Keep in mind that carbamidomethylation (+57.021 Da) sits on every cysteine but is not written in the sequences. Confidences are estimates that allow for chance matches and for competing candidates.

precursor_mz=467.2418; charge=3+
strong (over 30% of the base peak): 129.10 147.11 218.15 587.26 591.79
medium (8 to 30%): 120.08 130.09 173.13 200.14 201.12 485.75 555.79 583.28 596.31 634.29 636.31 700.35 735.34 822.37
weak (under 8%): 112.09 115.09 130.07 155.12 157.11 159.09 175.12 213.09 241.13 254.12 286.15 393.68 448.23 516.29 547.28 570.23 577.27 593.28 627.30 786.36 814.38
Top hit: REWDINRPDAK
Confidence: firm
Chemical formula: C60H94N20O19
Error: +2.3 ppm
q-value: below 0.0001
Fragment annotation: imm R-17 = 112.09, y1-18 = 129.10, y1-17 = 130.09, y1 = 147.11, imm W = 159.09, y2-18 = 200.14, y2-17 = 201.12, PD internal = 213.09, y2 = 218.15, b2 = 286.15, b7^2 = 485.75, b4-17 = 570.23, b9-17^2 = 583.28, b4 = 587.26, b9^2 = 591.79, b10^2 = 627.30, parent^2 = 700.35, b6 = 814.38
Probable co-eluting peptide: LSTGESWR/2 at m/z 468.23, with y1 = 175.12, y3 = 448.23, y4 = 577.27, y5 = 634.29, y6 = 735.34, y7 = 822.37

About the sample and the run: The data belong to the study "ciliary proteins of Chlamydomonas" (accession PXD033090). The specimen is from Chlamydomonas reinhardtii. Peptides were generated by digestion with trypsin. Spectra from Q Exactive HF, fragmentation method HCD.